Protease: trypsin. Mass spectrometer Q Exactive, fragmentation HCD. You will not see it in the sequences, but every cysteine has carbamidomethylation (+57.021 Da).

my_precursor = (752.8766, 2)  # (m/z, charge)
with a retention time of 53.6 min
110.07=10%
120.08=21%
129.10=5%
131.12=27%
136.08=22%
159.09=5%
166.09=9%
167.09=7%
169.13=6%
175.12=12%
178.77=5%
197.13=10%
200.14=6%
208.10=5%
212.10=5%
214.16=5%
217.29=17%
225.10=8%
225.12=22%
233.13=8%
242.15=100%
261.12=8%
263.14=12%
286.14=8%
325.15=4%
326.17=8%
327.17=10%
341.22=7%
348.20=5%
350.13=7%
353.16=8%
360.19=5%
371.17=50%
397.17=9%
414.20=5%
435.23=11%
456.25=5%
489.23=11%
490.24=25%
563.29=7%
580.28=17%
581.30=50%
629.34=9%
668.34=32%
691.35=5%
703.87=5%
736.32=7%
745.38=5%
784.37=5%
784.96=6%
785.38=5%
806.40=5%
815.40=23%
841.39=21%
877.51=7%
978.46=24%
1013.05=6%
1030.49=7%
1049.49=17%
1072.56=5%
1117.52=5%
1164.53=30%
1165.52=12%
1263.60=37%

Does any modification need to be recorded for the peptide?
No.

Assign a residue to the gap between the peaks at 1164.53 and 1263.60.
A difference of 99.07 is observed; it matches valine (V), residue mass 99.07.

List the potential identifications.
1. IQVDAYFSPIHSQ (99%)

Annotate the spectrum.
y3+	371.17
y5+	581.30
y6+	668.34
y7+	815.40
y8+	978.46
y9+	1049.49
y10+	1164.53
y11+	1263.60
b2+	242.15
b3+	341.22
b4+	456.25
y3-H2O+	353.16
y5-H2O+	563.29
b2-NH3+	225.12
a2+	214.16
internal-HS	225.10
internal-VDA	286.14
internal-PIH	348.20
internal-DAY	350.13
internal-QVDA	414.20
internal-SPIH	435.23
imm(H)	110.07
imm(F)	120.08
imm(Y)	136.08

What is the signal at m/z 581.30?
m/z 581.30 corresponds to y5+, i.e. the last 5 residues (PIHSQ), charge 1+.

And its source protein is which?
Adenylosuccinate lyase (ADSL, P30566), residues 427 to 439.

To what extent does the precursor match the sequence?
The deviation from the calculated m/z of 752.8752 is +1.9 ppm.